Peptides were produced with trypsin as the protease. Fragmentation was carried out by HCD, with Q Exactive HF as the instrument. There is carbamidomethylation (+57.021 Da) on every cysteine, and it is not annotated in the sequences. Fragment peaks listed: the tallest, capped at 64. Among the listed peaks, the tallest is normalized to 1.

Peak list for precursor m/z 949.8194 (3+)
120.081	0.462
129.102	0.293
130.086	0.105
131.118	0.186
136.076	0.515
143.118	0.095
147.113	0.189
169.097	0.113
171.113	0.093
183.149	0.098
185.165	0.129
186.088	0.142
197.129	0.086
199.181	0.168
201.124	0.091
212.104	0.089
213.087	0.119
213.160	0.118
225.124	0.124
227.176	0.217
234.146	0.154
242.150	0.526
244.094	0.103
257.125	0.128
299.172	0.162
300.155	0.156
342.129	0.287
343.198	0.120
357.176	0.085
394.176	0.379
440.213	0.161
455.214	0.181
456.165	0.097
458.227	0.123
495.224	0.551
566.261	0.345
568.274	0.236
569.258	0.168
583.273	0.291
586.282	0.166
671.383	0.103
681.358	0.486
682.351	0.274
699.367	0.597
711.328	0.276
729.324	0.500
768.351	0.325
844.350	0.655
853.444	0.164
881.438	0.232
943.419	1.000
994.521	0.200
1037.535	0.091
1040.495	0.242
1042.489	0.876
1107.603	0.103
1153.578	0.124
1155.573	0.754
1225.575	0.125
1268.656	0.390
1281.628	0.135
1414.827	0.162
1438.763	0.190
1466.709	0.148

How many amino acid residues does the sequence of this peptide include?
26 amino acid residues.

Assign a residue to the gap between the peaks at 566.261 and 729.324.
A gap of 163.063 fits tyrosine (Y), residue mass 163.063.

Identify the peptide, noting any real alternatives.
LQTN(deam)GALPDELQQGLLLVVDYATCSK (0.99)

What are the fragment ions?
147.113  y1
234.146  y2
394.176  y3
495.224  y4
566.261  y5
729.324  y6
844.350  y7
943.419  y8
1042.489  y9
1155.573  y10
1268.656  y11
1438.763  y13
242.150  b2
343.198  b3
458.227  b4
586.282  b6
699.367  b7
1040.495  b10
1153.578  b11
1281.628  b12
1466.709  b14
129.102  y1-H2O
130.086  y1-NH3
225.124  b2-NH3
440.213  b4-H2O
568.274  b6-H2O
569.258  b6-NH3
681.358  b7-H2O
143.118  GL-CO internal
171.113  GL internal
185.165  LV-CO internal
186.088  QG internal
199.181  LL-CO internal
213.087  PD internal
213.160  LV internal
227.176  LL internal
244.094  N(deam)GA internal
257.125  QQ internal
299.172  QGL internal
342.129  PDE internal
357.176  N(deam)GAL internal
455.214  LPDE internal
583.273  PDELQ internal
711.328  PDELQQ internal
136.076  Y immonium

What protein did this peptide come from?
pancreatic elastase II (CELA2A, A0A3Q2U6P1), residues 217 to 242.